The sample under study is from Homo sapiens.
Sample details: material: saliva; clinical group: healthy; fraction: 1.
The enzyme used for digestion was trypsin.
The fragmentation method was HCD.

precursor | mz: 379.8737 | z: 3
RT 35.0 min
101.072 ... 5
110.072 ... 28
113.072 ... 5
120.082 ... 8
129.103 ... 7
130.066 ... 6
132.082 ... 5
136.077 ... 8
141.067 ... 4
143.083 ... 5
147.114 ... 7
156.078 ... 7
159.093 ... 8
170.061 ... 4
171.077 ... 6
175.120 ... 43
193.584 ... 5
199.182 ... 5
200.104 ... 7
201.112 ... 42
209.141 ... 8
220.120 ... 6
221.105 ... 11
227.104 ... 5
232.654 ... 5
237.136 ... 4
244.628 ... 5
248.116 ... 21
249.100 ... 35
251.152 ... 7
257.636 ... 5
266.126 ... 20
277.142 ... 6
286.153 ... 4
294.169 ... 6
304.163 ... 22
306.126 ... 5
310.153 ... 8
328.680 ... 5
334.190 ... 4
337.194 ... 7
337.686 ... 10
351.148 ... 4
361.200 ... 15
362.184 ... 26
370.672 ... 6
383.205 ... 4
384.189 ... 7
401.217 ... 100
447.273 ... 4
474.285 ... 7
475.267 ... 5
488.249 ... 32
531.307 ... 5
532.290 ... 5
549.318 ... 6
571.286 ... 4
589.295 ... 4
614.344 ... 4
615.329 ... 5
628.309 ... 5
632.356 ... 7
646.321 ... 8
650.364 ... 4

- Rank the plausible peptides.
  QHLLGTSPER
Confidence: 0.99
Not ruled out: nothing close

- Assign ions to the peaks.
  101.072 -> a1, 110.072 -> imm H, 175.120 -> y1, 201.112 -> y3(2+), 227.104 -> internal-PE, 244.628 -> y4(2+), 248.116 -> b2-18, 249.100 -> b2-17, 251.152 -> internal-HL, 266.126 -> b2, 286.153 -> y2-18, 304.163 -> y2, 361.200 -> b3-18, 362.184 -> b3-17, 383.205 -> y3-18, 384.189 -> y3-17, 401.217 -> y3, 474.285 -> b4-18, 475.267 -> b4-17, 488.249 -> y4, 531.307 -> b5-18, 532.290 -> b5-17, 549.318 -> b5, 571.286 -> y5-18, 589.295 -> y5, 628.309 -> y6-18, 632.356 -> b6-18, 646.321 -> y6, 650.364 -> b6

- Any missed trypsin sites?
  No site was missed.

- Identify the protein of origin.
  Protein THEM6 (THEM6, Q8WUY1), residues 153 to 162.

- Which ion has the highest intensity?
  m/z 401.217 is identified as y3, representing the last 3 residues (PER), charge 1+.

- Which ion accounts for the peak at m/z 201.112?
  The peak at m/z 201.112 is y3(2+): the last 3 residues (PER), charge 2+.